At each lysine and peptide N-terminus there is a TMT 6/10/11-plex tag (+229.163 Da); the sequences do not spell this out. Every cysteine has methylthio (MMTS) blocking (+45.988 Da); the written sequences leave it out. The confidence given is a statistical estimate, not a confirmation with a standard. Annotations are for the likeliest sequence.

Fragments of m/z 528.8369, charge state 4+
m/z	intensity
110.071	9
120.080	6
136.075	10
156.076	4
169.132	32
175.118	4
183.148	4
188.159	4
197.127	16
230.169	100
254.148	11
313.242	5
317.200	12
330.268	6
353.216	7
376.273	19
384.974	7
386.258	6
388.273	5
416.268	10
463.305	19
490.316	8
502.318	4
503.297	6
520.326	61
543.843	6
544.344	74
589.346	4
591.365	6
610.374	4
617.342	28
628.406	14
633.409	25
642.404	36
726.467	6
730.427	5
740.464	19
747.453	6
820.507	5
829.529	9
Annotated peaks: y1 = 376.273; y2 = 463.305; y3 = 520.326; y4 = 633.409; y6 = 829.529; b1 = 317.200; b2 = 416.268; b3 = 503.297; b4 = 617.342; b5 = 730.427; b6(2+) = 544.344; b8(2+) = 642.404; b10(2+) = 740.464; y3-H2O = 502.318; a2 = 388.273; a4 = 589.346; int(PV-CO) = 169.132; int(PV) = 197.127; cleaved tag = 230.169
Peptide candidates:
  SVSNLKPVPVIGSK: very strong, 99%
Modified residues: only the fixed ones
Molecular formula: C88[13C]12H173N20[15N]3O25
Monoisotopic mass: 2111.3287 Da
Matched intensity: 78%
Cleavages seen: 11 of 13
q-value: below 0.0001
Residues whose order the peaks leave open: P7-V8, P9-V10

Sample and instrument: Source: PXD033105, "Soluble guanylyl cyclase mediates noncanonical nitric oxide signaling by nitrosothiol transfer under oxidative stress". Species in the dataset: Mus musculus and Rattus norvegicus. Digestion of the proteins employed trypsin. The instrument in this experiment was Q Exactive HF.